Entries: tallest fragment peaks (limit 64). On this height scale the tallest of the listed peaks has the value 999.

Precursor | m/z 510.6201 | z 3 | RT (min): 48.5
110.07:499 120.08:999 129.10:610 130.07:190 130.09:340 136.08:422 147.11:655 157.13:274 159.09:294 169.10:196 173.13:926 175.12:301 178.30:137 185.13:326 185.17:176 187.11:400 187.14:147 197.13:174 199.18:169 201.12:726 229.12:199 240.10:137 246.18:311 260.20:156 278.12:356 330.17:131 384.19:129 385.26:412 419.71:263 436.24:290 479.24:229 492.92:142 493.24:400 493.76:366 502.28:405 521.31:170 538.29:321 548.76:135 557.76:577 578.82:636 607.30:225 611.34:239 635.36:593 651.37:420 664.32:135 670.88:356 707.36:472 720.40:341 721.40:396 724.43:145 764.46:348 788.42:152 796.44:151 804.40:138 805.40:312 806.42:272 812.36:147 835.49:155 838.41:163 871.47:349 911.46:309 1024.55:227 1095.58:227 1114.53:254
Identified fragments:
* 173.13 = a2
* 201.12 = b2
* 147.11 = y1
* 129.10 = y1-18
* 707.36 = y7
* 130.09 = y1-17
* 806.42 = y8
* 611.34 = b6
* 788.42 = y8-18
* 724.43 = b7
* 330.17 = b3
Ranked matches: {"SLELPAIVGTSDVTK": "good, 90%"}
Formula: C67H116N16O24; Monoisotopic mass: 1528.8348 Da; Error: +2.4 ppm; Explained intensity: 23%; Bond coverage: 6 of 14; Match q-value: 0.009; Order not fixed by the main ion series: S1-L2, L4-A6, G9-T14

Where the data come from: The digest was prepared with trypsin. Run on Orbitrap Fusion Lumos, fragmented with HCD.